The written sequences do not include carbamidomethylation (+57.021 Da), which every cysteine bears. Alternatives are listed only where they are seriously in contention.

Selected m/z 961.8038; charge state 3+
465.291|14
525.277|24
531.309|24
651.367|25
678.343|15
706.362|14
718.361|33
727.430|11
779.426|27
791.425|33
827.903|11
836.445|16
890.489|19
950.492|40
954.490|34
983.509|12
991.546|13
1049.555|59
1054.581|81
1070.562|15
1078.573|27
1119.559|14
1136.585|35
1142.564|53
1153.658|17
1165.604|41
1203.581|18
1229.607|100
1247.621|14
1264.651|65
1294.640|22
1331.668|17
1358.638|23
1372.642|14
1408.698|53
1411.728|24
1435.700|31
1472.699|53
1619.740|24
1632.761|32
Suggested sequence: HITLWQGNVSQFNESSTYLM[+15.9949]GWLR [99%]
Modifications: oxidation on M20
Formula: C130H191N35O38S
Theoretical neutral mass: 2882.3810 Da
Intensity explained: 77%
Backbone bonds with an ion: 16 of 23
Precursor neutral mass: 2882.390 Da
Residues whose order the peaks leave open: H1-L4, S16-T17, G21-R24
Assigned peaks:
465.291|14 "b4"
525.277|24 "b9++"
531.309|24 "y4"
651.367|25 "b5"
678.343|15 "y5"
706.362|14 "b12++"
718.361|33 "n/a"
727.430|11 "y6-CH4SO"
779.426|27 "b6"
791.425|33 "y6"
827.903|11 "b14++"
836.445|16 "b7"
890.489|19 "y7-CH4SO"
950.492|40 "b8"
954.490|34 "y7"
983.509|12 "n/a"
991.546|13 "y8-CH4SO"
1049.555|59 "b9"
1054.581|81 "n/a"
1070.562|15 "n/a"
1078.573|27 "y9-CH4SO"
1119.559|14 "b10-NH3"
1136.585|35 "b10"
1142.564|53 "y9"
1153.658|17 "n/a"
1165.604|41 "y10-CH4SO"
1203.581|18 "n/a"
1229.607|100 "y10"
1247.621|14 "b11-NH3"
1264.651|65 "b11"
1294.640|22 "y11-CH4SO"
1331.668|17 "n/a"
1358.638|23 "y11"
1372.642|14 "n/a"
1408.698|53 "y12-CH4SO"
1411.728|24 "b12"
1435.700|31 "n/a"
1472.699|53 "y12"
1619.740|24 "y13"
1632.761|32 "n/a"

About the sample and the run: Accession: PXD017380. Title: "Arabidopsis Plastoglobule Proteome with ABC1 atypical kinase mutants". Taxon: Arabidopsis thaliana. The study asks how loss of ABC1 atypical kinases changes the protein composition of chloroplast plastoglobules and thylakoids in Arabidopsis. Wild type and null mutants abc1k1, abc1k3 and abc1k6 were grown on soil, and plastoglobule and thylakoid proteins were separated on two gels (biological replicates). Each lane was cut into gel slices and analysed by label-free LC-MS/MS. Experimental condition: strain: Col-0; time: 2.5 weeks growth; medium: soil, 16 hour photoperiod. The proteins were cleaved with trypsin. The mass spectrometer was Q Exactive.